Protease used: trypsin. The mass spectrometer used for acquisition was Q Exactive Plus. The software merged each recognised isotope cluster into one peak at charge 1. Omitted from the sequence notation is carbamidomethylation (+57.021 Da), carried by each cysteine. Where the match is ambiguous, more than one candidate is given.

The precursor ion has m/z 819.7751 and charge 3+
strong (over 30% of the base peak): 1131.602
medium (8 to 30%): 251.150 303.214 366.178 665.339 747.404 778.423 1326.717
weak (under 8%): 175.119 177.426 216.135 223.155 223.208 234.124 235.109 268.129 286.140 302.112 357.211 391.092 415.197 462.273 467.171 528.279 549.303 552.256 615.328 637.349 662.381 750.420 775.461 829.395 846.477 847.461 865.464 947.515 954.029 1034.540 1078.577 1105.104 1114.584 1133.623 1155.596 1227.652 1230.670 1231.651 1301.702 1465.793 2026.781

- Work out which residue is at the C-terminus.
  Arginine, i.e. R.

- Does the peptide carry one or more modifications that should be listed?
  No modifications to list.

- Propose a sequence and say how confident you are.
  LHDWLISKYAVPSTVSEIDKR [99%]

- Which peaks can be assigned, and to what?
  175.119 -> y1, 216.135 -> int SK, 223.155 -> a2, 235.109 -> int YA, 251.150 -> b2, 268.129 -> int PST-H2O, 286.140 -> int PST, 302.112 -> int DW, 303.214 -> y2, 357.211 -> int IDK, 366.178 -> b3, 415.197 -> int DWL, 462.273 -> int KYAV, 528.279 -> int DWLI, 552.256 -> b4, 637.349 -> a5, 665.339 -> b5, 747.404 -> y6, 778.423 -> b6, 846.477 -> y7, 865.464 -> b7, 947.515 -> y8, 1034.540 -> y9, 1114.584 -> y10-NH3, 1131.602 -> y10, 1227.652 -> b10, 1230.670 -> y11, 1301.702 -> y12, 1326.717 -> b11

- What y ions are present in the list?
  y1, y2, y6, y7, y8, y9, y10, y11 and y12.